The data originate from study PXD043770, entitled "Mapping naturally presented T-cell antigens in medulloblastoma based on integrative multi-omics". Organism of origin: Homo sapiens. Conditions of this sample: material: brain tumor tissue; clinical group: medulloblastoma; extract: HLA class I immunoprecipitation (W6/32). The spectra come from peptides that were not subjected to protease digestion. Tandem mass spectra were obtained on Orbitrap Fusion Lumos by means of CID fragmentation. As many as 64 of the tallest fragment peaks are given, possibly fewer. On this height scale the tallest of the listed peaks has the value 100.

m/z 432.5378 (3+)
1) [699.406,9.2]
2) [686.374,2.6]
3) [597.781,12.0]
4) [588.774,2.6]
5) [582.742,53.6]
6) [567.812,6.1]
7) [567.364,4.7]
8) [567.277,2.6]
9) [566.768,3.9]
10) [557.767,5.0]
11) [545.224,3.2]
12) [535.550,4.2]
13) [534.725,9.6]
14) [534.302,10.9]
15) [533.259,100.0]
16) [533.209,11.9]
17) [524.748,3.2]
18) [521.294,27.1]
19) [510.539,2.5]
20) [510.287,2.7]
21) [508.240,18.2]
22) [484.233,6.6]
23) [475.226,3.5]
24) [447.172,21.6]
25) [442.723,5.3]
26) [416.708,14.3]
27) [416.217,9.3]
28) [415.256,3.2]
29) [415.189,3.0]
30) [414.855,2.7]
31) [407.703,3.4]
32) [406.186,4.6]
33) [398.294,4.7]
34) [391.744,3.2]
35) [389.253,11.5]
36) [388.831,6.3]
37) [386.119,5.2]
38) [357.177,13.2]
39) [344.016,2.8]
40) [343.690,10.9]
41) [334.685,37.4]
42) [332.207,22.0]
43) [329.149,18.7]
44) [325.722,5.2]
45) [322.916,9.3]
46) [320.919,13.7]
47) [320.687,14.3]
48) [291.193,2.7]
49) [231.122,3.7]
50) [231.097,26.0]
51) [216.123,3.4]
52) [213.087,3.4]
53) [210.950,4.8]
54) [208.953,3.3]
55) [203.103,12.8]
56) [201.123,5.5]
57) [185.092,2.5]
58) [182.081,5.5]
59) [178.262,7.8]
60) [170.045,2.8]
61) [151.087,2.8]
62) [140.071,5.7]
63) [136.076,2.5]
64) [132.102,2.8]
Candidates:
  TETDLRNHFY [almost certain, 99%]
Modifications: none
Formula: C57H82N16O19
Bonds covered: 5 of 9
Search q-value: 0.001
Stretches of unproven order: T3-D4, L5-H8
Fragment annotation: 136.076 (Y immonium), 182.081 (y1), 203.103 (a2), 213.087 (b2-H2O), 231.097 (b2), 329.149 (y2), 416.708 (y6-NH3^2), 447.172 (b4), 475.226 (b8-H2O^2), 484.233 (b8^2), 521.294 (internal LRNH), 524.748 (y8-NH3^2), 533.259 (y8^2), 557.767 (b9^2), 588.774 (y9-H2O^2), 597.781 (y9^2)